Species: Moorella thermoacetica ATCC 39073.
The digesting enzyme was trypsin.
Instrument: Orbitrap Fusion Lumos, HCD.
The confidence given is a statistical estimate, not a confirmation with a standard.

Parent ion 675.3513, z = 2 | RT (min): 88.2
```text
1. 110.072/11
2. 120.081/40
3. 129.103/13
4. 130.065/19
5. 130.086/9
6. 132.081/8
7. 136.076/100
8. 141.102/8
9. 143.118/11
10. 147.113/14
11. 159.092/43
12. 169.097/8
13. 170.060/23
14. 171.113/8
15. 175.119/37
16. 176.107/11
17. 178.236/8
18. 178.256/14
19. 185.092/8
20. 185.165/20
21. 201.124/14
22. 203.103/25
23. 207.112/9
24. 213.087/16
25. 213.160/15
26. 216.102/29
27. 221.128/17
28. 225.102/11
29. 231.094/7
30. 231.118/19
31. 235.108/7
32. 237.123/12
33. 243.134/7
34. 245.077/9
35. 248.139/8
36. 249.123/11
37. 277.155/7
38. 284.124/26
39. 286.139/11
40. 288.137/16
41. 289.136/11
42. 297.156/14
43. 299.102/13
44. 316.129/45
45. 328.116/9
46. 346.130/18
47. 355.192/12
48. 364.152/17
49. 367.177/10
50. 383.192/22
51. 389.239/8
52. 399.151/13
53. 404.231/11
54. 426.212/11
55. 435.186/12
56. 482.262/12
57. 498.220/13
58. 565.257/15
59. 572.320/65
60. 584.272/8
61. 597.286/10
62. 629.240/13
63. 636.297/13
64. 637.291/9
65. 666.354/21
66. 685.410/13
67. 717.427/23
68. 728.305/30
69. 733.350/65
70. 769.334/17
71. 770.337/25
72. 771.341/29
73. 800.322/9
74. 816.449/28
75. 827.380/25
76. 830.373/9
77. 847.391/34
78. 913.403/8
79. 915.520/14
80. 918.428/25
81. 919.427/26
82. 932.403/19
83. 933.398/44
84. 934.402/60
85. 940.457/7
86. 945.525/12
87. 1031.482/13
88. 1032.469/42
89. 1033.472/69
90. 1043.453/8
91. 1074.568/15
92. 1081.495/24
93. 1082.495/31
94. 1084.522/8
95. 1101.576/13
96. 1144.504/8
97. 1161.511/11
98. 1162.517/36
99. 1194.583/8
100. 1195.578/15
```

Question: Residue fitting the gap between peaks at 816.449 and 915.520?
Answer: Measured gap 99.071 versus residue mass 99.068: a match to valine (V).

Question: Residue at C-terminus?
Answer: K, that is, lysine.

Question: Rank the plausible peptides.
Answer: FTDAVMIPAWAK (high, 99%)

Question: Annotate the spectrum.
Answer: 120.081 immonium F, 129.103 y1-H2O, 130.086 y1-NH3, 147.113 y1, 159.092 immonium W, 201.124 y2-NH3, 221.128 a2, 249.123 b2, 364.152 b3, 404.231 y3, 435.186 b4, 572.320 y5, 666.354 precursor-H2O²⁺, 685.410 y6, 816.449 y7, 915.520 y8, 1101.576 y10